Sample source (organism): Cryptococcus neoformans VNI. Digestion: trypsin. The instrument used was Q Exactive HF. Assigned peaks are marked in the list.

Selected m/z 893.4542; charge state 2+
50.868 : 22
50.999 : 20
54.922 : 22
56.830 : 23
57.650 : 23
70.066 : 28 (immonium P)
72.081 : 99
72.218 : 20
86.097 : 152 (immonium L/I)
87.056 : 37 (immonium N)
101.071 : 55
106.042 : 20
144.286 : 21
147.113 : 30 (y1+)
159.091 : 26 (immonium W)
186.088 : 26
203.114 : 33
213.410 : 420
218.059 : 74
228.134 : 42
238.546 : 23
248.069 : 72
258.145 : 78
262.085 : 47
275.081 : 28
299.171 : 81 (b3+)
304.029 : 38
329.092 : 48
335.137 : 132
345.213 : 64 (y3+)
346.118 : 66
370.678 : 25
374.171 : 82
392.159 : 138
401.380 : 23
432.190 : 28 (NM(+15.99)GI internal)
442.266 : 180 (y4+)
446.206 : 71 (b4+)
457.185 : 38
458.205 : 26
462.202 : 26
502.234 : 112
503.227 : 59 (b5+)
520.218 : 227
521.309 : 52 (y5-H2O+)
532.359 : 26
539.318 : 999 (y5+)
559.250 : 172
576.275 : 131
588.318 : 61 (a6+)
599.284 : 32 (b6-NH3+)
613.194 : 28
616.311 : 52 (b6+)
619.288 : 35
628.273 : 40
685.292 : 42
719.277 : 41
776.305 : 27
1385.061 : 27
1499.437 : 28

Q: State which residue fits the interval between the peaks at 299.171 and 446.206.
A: It works out to 147.035, which fits methionine (M) with oxidation (residue mass 147.035).

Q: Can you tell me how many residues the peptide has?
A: Residue count: 16.

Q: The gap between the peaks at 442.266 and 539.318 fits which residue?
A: Taking the difference yields 97.052, in agreement with proline (P), residue mass 97.053.

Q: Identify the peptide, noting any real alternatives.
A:
* LANM(+15.99)GITAC(+57.02)WIPPPTK (98%)

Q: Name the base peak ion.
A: Peak at m/z 539.318, assigned y5+: the last 5 residues (PPPTK), charge 1+.

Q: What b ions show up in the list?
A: b3, b4, b5 and b6.

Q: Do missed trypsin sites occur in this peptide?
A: No, none.